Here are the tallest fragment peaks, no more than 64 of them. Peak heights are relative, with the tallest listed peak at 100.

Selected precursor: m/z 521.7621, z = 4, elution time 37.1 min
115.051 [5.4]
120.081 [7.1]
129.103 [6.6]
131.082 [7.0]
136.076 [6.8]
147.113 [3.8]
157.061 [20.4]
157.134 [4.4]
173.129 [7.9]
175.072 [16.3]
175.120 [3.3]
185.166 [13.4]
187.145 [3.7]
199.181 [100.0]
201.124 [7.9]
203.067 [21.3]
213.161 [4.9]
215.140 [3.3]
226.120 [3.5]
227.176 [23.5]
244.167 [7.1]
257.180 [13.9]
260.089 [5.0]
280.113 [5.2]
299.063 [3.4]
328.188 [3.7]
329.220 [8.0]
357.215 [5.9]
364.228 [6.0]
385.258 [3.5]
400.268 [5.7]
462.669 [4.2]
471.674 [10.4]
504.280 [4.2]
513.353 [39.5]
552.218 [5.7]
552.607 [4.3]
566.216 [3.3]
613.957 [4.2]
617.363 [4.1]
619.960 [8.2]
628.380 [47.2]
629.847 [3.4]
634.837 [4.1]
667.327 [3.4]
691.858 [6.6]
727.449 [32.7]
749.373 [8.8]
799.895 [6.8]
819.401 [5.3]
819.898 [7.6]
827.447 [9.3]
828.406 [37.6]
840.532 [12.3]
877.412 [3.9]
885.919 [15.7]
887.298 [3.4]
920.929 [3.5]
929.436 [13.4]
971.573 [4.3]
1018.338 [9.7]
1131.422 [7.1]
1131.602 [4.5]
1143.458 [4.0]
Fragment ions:
* 147.113 = y1 +K
* 244.167 = y2 +P
* 400.268 = y3 +R
* 513.353 = y4 +L
* 257.180 = y4(2+)
* 628.380 = y5 +D
* 727.449 = y6 +V
* 364.228 = y6(2+)
* 840.532 = y7 +L
* 971.573 = y8 +M
* 1131.602 = y9 +C[Carbamidomethyl]
* 634.837 = y10(2+) +H
* 691.858 = y11(2+) +N
* 749.373 = y12(2+) +D
* 799.895 = y13(2+) +T
* 828.406 = y14(2+) +G
* 552.607 = y14(3+)
* 885.919 = y15(2+) +D
* 929.436 = y16(2+) +S
* 619.960 = y16(3+)
* 227.176 = b2 +II
* 129.103 = y1-18
* 819.401 = y14-18(2+)
* 819.898 = y14-17(2+)
* 877.412 = y15-17(2+)
* 199.181 = a2
* 173.129 = int IS-28
* 175.072 = int SD-28
* 185.166 = int LV-28
* 201.124 = int IS
* 203.067 = int SD
* 213.161 = int LV
* 260.089 = int SDG
* 328.188 = int LVD
Peptide candidates:
1) IISDGTDNHC[Carbamidomethyl]MLVDLRPK (99%)
Chemical formula: C87H146N26O29S2
Error: +0.1 ppm
Bond coverage: 16 of 17

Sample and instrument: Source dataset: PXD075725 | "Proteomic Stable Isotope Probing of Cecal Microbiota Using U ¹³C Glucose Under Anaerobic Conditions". Recorded for this sample: organism: mouse cecal microbiota; treatment: 100% U-13C glucose labelling; medium: deoxygenated M9 medium with 0.3 g/L sodium thioglycolate; setting: anaerobic incubation. Digestion protease: trypsin. Data were collected with HCD fragmentation on Orbitrap Fusion Lumos.